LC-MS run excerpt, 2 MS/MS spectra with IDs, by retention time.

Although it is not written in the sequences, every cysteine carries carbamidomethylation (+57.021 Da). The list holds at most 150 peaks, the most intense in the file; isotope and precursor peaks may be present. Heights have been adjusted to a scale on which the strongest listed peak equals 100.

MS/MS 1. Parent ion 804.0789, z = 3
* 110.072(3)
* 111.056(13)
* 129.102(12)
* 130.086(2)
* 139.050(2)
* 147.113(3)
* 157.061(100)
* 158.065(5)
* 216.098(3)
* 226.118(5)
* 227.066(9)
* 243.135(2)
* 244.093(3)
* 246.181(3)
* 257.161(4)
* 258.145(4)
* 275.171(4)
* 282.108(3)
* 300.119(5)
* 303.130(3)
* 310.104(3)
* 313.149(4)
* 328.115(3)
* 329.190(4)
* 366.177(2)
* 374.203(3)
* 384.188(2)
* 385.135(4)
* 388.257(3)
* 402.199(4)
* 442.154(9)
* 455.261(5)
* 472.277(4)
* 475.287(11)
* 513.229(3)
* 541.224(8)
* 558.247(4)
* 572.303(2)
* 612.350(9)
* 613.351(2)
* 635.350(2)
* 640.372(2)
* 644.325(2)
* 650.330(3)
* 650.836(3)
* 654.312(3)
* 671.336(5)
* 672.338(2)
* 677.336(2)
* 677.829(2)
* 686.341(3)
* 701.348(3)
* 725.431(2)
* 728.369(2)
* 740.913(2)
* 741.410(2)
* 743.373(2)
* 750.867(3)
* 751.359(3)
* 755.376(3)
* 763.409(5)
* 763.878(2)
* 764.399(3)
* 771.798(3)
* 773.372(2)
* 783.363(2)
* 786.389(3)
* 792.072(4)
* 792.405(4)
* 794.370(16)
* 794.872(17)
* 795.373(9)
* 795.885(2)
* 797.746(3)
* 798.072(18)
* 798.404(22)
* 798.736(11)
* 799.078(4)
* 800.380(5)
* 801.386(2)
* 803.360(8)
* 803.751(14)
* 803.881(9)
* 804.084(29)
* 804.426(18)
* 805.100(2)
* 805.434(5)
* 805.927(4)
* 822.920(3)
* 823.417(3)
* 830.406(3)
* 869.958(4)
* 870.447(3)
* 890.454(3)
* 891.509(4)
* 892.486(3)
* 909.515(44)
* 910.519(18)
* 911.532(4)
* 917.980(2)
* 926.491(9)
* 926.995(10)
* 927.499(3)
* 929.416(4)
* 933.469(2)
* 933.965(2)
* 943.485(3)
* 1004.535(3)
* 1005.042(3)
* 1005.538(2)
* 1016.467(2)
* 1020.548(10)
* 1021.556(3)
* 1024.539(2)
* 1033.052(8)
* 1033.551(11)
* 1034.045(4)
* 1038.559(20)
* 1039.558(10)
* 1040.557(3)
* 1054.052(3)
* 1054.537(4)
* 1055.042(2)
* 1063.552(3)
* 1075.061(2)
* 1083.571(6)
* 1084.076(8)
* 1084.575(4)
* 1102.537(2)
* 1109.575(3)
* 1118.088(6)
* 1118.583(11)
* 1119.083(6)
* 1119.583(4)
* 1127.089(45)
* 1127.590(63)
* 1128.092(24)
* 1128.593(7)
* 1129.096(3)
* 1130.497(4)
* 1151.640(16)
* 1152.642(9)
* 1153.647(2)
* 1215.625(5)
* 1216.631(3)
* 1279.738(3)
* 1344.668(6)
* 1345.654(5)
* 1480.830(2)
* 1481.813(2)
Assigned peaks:
- 147.113: y1
- 275.171: y2
- 388.257: y3
- 475.287: y4
- 612.350: y5
- 725.431: y6
- 909.515: y8
- 455.261: y8^2
- 1038.559: y9
- 1151.640: y10
- 1279.738: y11
- 640.372: y11^2
- 1480.830: y13
- 740.913: y13^2
- 869.958: y15^2
- 926.491: y16^2
- 1004.535: y18^2
- 1033.052: y19^2
- 1083.571: y20^2
- 1127.089: y21^2
- 751.359: b14^2
- 129.102: y1-H2O
- 130.086: y1-NH3
- 257.161: y2-H2O
- 258.145: y2-NH3
- 891.509: y8-H2O
- 892.486: y8-NH3
- 1020.548: y9-H2O
- 917.980: y16-NH3^2
- 1024.539: y19-NH3^2
- 1075.061: y20-NH3^2
- 1118.088: y21-H2O^2
- 1118.583: y21-NH3^2
- 227.066: b2-H2O
- 328.115: b3-H2O
- 385.135: b4-H2O
- 442.154: b5-H2O
- 541.224: b6-H2O
- 654.312: b7-H2O
- 677.829: b13-H2O^2
- 798.072: p-H2O^3
- 216.098: int. TGG
- 243.135: int. LE
- 303.130: int. STGG
- 635.350: int. PSLHSL
- 110.072: H immonium
- 613.351: y5 M+1
- 741.410: y13^2 M+1
- 798.404: p-H2O^3 M+1
- 798.736: p-H2O^3 M+2
- 910.519: y8 M+1
- 926.995: y16^2 M+1
- 927.499: y16^2 M+2
- 1005.042: y18^2 M+1
- 1005.538: y18^2 M+2
- 1021.556: y9-H2O M+1
- 1033.551: y19^2 M+1
- 1034.045: y19^2 M+2
- 1039.558: y9 M+1
- 1040.557: y9 M+2
- 1084.076: y20^2 M+1
- 1084.575: y20^2 M+2
- 1119.083: y21-NH3^2 M+1
- 1119.583: y21-NH3^2 M+2
- 1127.590: y21^2 M+1
- 1128.092: y21^2 M+2
- 1128.593: y21^2 M+3
- 1152.642: y10 M+1
- 1153.647: y10 M+2
ID: (+42.01)-DSTGGVLEESNKIEPSLHSLQK
Chance of being right: 0.99
Runners-up: n/a

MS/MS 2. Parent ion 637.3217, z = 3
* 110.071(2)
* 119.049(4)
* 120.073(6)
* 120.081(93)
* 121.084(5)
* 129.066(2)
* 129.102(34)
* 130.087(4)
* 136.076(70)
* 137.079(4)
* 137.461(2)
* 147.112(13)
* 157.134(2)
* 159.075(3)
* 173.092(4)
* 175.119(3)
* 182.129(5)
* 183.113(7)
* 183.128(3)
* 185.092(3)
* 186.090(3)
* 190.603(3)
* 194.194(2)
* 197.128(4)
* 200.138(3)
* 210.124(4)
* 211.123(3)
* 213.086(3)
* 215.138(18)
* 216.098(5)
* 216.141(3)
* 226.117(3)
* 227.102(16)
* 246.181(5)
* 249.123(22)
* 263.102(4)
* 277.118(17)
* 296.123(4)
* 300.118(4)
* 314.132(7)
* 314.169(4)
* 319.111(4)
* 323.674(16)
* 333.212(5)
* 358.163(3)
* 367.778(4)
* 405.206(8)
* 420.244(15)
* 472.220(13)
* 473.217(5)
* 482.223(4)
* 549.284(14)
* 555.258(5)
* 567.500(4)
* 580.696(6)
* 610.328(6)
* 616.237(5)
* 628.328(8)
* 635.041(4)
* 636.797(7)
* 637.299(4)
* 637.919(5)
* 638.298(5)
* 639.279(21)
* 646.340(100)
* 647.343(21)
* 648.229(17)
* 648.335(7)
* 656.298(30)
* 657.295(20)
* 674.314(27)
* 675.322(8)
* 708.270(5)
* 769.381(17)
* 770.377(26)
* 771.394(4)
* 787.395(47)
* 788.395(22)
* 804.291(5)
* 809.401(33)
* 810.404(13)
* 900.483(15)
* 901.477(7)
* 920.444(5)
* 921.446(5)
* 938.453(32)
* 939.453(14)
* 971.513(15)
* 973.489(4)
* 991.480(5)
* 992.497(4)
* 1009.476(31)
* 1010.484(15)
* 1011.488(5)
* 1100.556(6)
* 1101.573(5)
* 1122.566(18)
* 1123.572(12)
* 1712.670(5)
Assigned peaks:
- 147.112: y1
- 246.181: y2
- 333.212: y3
- 420.244: y4
- 549.284: y5
- 646.340: y6
- 323.674: y6^2
- 809.401: y7
- 405.206: y7^2
- 938.453: y8
- 1009.476: y9
- 1122.566: y10
- 129.102: y1-H2O
- 130.087: y1-NH3
- 628.328: y6-H2O
- 920.444: y8-H2O
- 991.480: y9-H2O
- 770.377: b7-H2O
- 183.113: a2
- 197.128: int. TL-H2O
- 215.138: int. TL
- 227.102: int. PE
- 263.102: int. FD
- 296.123: int. PES-H2O
- 314.132: int. PES
- 314.169: int. LAE
- 120.081: F immonium
- 136.076: Y immonium
- 121.084: F immonium M+1
- 137.079: Y immonium M+1
- 216.141: int. TL M+1
- 647.343: y6 M+1
- 810.404: y7 M+1
- 921.446: y8-H2O M+1
- 939.453: y8 M+1
- 1010.484: y9 M+1
- 1011.488: y9 M+2
- 1123.572: y10 M+1
ID: (-17.03)-QVFDTTLLAEYPESSVK
Chance of being right: 0.99
Runners-up: n/a

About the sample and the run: Origin (species): Homo sapiens. Proteins were subjected to digestion with trypsin. Fragmentation by HCD.